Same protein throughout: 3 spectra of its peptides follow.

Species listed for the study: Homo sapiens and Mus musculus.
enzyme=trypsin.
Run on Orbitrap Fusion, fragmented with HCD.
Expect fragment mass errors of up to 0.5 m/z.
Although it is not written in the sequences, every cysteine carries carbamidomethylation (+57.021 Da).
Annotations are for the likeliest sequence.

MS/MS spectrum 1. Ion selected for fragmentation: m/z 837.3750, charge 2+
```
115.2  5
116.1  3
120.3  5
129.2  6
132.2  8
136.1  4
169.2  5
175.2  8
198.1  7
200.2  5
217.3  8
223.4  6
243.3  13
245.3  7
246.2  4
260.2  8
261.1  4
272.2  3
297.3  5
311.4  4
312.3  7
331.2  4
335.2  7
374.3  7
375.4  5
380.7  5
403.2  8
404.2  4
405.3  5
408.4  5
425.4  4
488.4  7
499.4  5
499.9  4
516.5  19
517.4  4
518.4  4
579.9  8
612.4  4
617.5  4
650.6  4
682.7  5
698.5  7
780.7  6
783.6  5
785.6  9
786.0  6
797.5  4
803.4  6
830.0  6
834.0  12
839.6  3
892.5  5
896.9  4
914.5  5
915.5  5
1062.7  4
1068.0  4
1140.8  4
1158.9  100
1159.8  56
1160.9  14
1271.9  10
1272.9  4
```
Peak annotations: [(115.2, "b(2)"), (120.3, "Imm-F"), (136.1, "Imm-Y"), (175.2, "y(1)"), (243.3, "b(3)"), (335.2, "y(2)"), (403.2, "b(4)"), (488.4, "a(5)"), (499.4, "b(5)-NH3"), (516.5, "b(5)"), (517.4, "b(5) M+1"), (698.5, "y(5)"), (785.6, "y(6)"), (914.5, "y(7)"), (1140.8, "y(9)-H2O"), (1158.9, "y(9)"), (1159.8, "y(9) M+1"), (1271.9, "y(10)"), (1272.9, "y(10) M+1")]
Ranked matches:
- GGQCLPFESSYICR (high, 99%)

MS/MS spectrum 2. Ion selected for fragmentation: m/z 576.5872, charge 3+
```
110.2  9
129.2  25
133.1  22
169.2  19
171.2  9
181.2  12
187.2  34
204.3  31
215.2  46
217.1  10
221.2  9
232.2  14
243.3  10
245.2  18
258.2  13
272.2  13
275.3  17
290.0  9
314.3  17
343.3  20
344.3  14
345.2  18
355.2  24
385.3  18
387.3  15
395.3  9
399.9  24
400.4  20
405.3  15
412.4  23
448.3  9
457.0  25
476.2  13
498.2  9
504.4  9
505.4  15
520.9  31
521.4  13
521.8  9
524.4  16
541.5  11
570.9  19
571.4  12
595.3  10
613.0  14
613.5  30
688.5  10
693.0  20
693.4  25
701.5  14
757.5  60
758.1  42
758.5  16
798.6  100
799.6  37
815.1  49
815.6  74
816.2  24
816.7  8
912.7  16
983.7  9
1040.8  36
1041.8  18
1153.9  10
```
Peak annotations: [(110.2, "Imm-H"), (187.2, "a(2)"), (204.3, "y(2)"), (215.2, "b(2)"), (258.2, "y(3)-NH3"), (275.3, "y(3)"), (395.3, "y(4)-NH3"), (399.9, "y(7)++ or b(8)-H2O++"), (412.4, "y(4)"), (457.0, "y(8)++ or b(9)-H2O++"), (504.4, "b(4)"), (505.4, "b(10)-H2O++ or y(14)+++"), (520.9, "y(10)++"), (524.4, "y(5)-NH3"), (541.5, "y(5)"), (570.9, "precursor-H2O+++"), (613.0, "y(12)++"), (688.5, "b(6)"), (693.0, "y(13)++"), (701.5, "y(6)"), (757.5, "y(14)++"), (798.6, "y(7)"), (799.6, "y(7) M+1"), (815.1, "y(15)++"), (983.7, "y(9)"), (1040.8, "y(10)"), (1041.8, "y(10) M+1"), (1153.9, "y(11)")]
Ranked matches:
- VDECALGANPCEHAGK (high, 99%)

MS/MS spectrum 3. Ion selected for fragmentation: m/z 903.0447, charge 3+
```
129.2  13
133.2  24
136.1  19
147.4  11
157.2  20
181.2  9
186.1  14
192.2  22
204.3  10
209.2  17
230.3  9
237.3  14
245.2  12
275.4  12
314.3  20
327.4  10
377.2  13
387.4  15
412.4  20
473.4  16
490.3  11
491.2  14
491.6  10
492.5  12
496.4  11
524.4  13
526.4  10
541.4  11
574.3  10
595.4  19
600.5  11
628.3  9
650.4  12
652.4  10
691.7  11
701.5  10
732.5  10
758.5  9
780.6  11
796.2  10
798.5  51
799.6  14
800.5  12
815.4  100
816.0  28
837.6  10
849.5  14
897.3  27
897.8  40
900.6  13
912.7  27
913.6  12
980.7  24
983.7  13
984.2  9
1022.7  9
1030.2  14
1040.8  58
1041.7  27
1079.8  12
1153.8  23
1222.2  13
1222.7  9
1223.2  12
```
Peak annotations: [(147.4, "y(1)"), (204.3, "y(2)"), (275.4, "y(3)"), (412.4, "y(4)"), (490.3, "b(5)"), (492.5, "y(9)++"), (541.4, "y(5)"), (650.4, "b(6)"), (701.5, "y(6)"), (780.6, "y(7)-H2O"), (798.5, "y(7)"), (799.6, "y(7) M+1"), (912.7, "y(8)"), (913.6, "y(8) M+1"), (980.7, "b(9)"), (983.7, "y(9)"), (1022.7, "y(10)-H2O"), (1040.8, "y(10)"), (1041.7, "y(10) M+1"), (1079.8, "b(10)"), (1153.8, "y(11)"), (1222.2, "y(23)++")]
Ranked matches:
- YTGPACSQDVDECALGANPCEHAGK (high, 99%)

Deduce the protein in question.
Neurogenic locus notch homolog protein 1 (Notch1, Q01705, Mus musculus).